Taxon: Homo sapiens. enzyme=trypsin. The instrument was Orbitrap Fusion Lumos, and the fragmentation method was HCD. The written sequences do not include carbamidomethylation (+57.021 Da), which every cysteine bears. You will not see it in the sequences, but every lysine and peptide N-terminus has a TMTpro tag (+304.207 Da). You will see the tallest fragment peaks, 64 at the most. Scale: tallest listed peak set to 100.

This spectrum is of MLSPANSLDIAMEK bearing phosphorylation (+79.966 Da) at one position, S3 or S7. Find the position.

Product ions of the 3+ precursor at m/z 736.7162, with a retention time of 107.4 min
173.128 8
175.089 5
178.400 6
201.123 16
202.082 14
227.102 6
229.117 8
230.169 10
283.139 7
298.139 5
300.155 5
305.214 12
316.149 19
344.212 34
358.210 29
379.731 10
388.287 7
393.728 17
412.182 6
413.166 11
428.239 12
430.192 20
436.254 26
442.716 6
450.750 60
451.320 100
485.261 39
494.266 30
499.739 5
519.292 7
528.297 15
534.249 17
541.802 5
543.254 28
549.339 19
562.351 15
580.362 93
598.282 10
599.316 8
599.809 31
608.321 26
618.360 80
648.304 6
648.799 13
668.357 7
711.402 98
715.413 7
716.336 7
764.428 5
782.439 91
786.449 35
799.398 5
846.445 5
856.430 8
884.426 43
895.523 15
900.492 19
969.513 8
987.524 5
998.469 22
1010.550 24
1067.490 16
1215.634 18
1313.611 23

The site is S3, and the peptide is written MLS[Phospho]PANSLDIAMEK. Take b3 at 716.336, b5 at 884.426 and b6 at 998.469: this evidence fits S3 and not S7.

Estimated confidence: firm, 99%
Matched peaks: 173.128 = SL-CO internal, 201.123 = SL internal, 202.082 = NS internal, 229.117 = LD internal, 283.139 = PAN internal, 298.139 = SLD-H2O internal, 300.155 = DIA internal, 305.214 = tag ion, 316.149 = SLD internal, 430.192 = NSLD internal, 436.254 = b1, 451.320 = y1, 549.339 = b2, 562.351 = y2-H2O, 580.362 = y2, 598.282 = PANSLD internal, 618.360 = b3-H3PO4, 711.402 = y3, 715.413 = b4-H3PO4, 716.336 = b3, 764.428 = y4-H2O, 782.439 = y4, 786.449 = b5-H3PO4, 856.430 = a5, 884.426 = b5, 895.523 = y5, 900.492 = b6-H3PO4, 987.524 = b7-H3PO4, 998.469 = b6, 1010.550 = y6, 1067.490 = b7-H2O, 1215.634 = b9-H3PO4, 1313.611 = b9